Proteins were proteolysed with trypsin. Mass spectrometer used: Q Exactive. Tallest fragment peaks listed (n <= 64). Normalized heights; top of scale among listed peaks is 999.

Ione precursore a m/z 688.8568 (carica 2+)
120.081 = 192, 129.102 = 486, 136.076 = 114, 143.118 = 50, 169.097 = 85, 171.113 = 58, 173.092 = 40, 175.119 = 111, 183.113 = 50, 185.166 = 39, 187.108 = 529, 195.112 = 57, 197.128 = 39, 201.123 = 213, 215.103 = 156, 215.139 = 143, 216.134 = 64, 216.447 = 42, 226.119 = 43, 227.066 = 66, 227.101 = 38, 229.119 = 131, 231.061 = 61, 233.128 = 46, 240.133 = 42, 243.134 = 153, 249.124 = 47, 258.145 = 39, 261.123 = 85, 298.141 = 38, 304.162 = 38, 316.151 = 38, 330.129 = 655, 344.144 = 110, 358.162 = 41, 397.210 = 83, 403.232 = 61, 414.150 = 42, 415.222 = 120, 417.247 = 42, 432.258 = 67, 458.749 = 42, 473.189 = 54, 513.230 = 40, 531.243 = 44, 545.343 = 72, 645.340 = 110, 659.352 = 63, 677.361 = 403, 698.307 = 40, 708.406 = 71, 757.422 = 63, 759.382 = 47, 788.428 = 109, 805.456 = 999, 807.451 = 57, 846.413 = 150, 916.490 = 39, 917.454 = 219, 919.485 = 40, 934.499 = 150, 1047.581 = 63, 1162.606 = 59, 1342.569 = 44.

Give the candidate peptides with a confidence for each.
VDDLEPYIERK (confidence 0.99)

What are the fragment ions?
y3 432.26
y4 545.34
y5 708.41
y6 805.46
y6++ 403.23
y7 934.50
y8 1047.58
y9 1162.61
b2 215.10
b3 330.13
y1-H2O 129.10
y6-NH3 788.43
y7-H2O 916.49
y7-H2O++ 458.75
a2 187.11
int DL-CO 201.12
int LE-CO 215.14
int EP 227.10
int DL 229.12
int DD 231.06
int PY-CO 233.13
int LE 243.13
int PY 261.12
int DDL 344.14
int DLE 358.16
int DDLE 473.19
int PYIER 659.35
imm(Y) 136.08

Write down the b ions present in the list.
b2 and b3.